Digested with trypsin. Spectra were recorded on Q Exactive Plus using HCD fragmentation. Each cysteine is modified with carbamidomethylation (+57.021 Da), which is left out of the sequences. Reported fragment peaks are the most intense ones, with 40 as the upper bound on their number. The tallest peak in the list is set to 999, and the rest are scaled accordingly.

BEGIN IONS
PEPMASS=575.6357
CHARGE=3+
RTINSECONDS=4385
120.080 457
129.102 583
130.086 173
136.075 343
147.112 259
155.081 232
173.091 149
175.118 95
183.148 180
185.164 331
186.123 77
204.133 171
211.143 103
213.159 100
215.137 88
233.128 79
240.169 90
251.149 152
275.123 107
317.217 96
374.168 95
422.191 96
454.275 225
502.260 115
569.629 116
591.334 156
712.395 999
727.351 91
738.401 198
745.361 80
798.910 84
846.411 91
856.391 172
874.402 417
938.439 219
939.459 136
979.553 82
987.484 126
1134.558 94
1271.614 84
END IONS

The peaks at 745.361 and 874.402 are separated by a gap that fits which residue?
A residue mass of 129.043, that of glutamate (E), matches the observed gap of 129.041.

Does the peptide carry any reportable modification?
No, there is none to report.

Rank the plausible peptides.
EALRMGSEIFHHLGK
Assignment confidence: high, 99%

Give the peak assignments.
147.112 [y1], 204.133 [y2], 317.217 [y3], 454.275 [y4], 591.334 [y5], 738.401 [y6], 745.361 [b7], 874.402 [b8], 987.484 [b9], 1134.558 [b10], 1271.614 [b11], 129.102 [y1-H2O], 130.086 [y1-NH3], 186.123 [y2-H2O], 727.351 [b7-H2O], 856.391 [b8-H2O], 173.091 [a2], 846.411 [a8], 569.629 [precursor-H2O³⁺], 251.149 [int HL], 275.123 [int HH], 422.191 [int FHH], 120.080 [imm(F)]

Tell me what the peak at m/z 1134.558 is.
That peak, m/z 1134.558, is b10: the first 10 residues (EALRMGSEIF), charge 1+.

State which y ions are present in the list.
y1, y2, y3, y4, y5 and y6.

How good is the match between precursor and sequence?
From the calculated m/z, 575.6349, an error of +1.4 ppm follows.

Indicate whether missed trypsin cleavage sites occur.
Missed cleavages: 1; C-terminal to R4.